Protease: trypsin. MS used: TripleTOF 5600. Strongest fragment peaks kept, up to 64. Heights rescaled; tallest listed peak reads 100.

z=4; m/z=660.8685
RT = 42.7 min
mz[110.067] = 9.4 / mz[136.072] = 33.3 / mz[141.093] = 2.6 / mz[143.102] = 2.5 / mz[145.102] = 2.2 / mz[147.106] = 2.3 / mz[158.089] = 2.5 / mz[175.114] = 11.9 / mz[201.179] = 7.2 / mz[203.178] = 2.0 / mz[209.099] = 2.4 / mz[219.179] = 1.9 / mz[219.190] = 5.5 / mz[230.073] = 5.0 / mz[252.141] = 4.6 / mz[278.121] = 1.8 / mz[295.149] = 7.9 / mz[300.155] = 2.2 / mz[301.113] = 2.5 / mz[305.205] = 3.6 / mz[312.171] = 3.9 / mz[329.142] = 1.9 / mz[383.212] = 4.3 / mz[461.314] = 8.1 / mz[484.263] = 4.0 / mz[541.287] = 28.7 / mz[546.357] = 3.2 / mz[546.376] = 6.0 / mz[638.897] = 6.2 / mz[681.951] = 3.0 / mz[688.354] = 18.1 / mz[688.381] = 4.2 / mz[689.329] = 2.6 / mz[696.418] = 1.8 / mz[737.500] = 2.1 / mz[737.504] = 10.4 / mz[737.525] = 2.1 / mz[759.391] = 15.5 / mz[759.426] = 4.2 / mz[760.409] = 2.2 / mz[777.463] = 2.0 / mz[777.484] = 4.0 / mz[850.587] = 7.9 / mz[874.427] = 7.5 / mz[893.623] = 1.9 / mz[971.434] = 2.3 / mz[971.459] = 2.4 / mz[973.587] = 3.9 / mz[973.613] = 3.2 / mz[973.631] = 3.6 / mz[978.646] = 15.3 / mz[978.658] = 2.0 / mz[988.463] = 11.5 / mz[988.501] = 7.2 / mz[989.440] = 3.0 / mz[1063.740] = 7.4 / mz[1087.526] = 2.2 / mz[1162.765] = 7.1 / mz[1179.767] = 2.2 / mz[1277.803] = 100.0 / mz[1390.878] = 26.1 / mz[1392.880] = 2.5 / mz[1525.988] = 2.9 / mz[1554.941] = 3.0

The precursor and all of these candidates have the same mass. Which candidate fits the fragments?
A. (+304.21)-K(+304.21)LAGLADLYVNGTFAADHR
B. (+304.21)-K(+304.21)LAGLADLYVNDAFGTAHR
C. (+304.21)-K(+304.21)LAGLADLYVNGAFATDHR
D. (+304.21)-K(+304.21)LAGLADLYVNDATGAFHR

B fits best. Match counts for b and y ions: 12 for A, 17 for B, 12 for C and 14 for D.

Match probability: 99%
Ion assignments:
| m/z | ion |
|---|---|
| 295.149 | y2-NH3 |
| 300.155 | internal LAD |
| 301.113 | internal NDA |
| 383.212 | y3 |
| 461.314 | b3++ |
| 484.263 | y4 |
| 541.287 | y5 |
| 546.376 | b5++ |
| 688.354 | y6 |
| 737.504 | b1 |
| 759.391 | y7 |
| 777.484 | b9++ |
| 850.587 | b2 |
| 874.427 | y8 |
| 893.623 | a3 |
| 971.434 | y9-NH3 |
| 978.658 | b4 |
| 988.463 | y9 |
| 1087.526 | y10 |
| 1162.765 | b6 |
| 1277.803 | b7 |
| 1390.878 | b8 |